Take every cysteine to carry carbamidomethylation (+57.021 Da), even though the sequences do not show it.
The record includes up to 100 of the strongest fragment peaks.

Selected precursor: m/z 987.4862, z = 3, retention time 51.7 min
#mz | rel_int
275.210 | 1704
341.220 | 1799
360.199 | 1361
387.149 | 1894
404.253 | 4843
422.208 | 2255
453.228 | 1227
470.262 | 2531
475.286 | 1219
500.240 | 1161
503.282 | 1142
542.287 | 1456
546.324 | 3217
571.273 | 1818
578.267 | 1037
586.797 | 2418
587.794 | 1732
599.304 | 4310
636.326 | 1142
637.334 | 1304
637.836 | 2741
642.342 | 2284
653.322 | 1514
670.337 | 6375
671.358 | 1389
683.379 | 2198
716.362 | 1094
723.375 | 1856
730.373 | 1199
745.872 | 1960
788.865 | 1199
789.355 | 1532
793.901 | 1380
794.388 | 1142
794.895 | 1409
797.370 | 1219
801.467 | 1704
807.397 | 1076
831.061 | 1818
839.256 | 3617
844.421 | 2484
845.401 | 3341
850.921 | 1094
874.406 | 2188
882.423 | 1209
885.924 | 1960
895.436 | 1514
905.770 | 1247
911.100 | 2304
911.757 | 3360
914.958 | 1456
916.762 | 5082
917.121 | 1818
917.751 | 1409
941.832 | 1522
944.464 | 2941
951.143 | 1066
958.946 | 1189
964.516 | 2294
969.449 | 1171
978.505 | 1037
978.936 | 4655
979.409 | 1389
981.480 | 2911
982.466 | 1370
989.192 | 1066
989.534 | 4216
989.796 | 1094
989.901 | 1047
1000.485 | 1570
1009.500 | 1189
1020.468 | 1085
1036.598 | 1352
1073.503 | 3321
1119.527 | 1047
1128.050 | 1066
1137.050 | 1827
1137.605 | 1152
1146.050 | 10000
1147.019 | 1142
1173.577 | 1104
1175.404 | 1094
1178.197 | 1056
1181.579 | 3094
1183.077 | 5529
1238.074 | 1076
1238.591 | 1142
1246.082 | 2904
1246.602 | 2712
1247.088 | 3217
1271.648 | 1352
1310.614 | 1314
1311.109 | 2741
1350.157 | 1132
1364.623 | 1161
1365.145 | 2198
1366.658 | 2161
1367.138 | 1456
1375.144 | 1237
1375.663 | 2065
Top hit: LVQEEAPDSYKNVTDVVETCHAAGISK 0.99
Mods: only the fixed ones
Chemical formula: C126H202N34O46S
Monoisotopic mass: 2959.4233 Da
Error: +4.5 ppm
Bond coverage: 19 of 26
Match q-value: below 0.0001
Residues whose order the peaks leave open: L1-V2, P7-D8, V13-D15, G24-K27
Annotated peaks:
- y4, 404.253
- y5, 475.286
- y6, 546.324
- y7, 683.379
- y8++, 422.208
- y9, 944.464
- y10, 1073.503
- y11++, 586.797
- y12, 1271.648
- y12++, 636.326
- y15++, 793.901
- y16++, 850.921
- y17++, 914.958
- y21++, 1146.050
- y22++, 1181.579
- y23++, 1246.082
- y24++, 1310.614
- y25+++, 916.762
- b3, 341.220
- b4, 470.262
- b5, 599.304
- b6, 670.337
- b8, 882.423
- b9, 969.449
- b15++, 845.401
- y11-NH3++, 578.267
- y21-H2O++, 1137.050
- b4-NH3, 453.228
- b6-NH3, 653.322
- b16-H2O++, 885.924
- b18-NH3++, 1000.485
- a6, 642.342
- p-H2O+++, 981.480
- int(QEE), 387.149
- y24++ isotope, 1311.109

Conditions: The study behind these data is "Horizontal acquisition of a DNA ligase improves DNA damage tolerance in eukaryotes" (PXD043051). This sample is of Adineta vaga origin. The protein sample was treated with trypsin for digestion. The instrument used was timsTOF Pro.